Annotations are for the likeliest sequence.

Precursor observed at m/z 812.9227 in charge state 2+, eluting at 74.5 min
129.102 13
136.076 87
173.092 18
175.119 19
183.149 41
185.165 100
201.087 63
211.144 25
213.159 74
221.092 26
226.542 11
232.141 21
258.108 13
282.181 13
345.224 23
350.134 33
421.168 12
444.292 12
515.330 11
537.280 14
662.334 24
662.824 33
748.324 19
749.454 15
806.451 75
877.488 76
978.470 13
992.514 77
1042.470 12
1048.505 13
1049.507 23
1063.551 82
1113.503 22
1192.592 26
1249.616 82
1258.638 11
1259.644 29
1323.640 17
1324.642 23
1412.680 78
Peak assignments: 136.076: Y immonium, 173.092: int. EA-CO, 175.119: y1+, 185.165: a2+, 201.087: int. EA, 213.159: b2+, 221.092: int. YG, 232.141: y2+, 258.108: int. GEA, 345.224: y3+, 350.134: int. YGE, 421.168: int. YGEA, 444.292: y4+, 515.330: y5+, 806.451: y8+, 877.488: y9+, 992.514: y10+, 1063.551: y11+, 1192.592: y12+, 1249.616: y13+, 1412.680: y14+
Peptide candidates:
1) IVYGEADAGSFAVLGR: 99%
Mods: none
Formula: C73H113N19O23
Calculated monoisotopic mass: 1623.8257 Da
Precursor mass error: +3.2 ppm
Share of listed intensity explained: 73%
Bonds covered: 12 of 15
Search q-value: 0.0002
Protein: Family 31 glycosyl hydrolase, alpha-glucosidase (Ferpe_1831, H9UED9)
Residues: 5-20
Species: Fervidobacterium pennivorans
Precursor neutral mass: 1623.831 Da
Residues whose order the peaks leave open: I1-V2, G9-F11

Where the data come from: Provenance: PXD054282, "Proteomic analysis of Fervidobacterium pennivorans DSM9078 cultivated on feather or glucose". The sample originates from Fervidobacterium pennivorans DSM 9078. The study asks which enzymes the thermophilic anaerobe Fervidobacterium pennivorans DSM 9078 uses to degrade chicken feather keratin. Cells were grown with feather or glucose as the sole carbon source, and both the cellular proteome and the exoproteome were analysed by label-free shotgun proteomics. Sample details: strain: DSM 9078; genome: CP003260. Protease for the digest: trypsin. For these measurements the instrument was Orbitrap Exploris 480.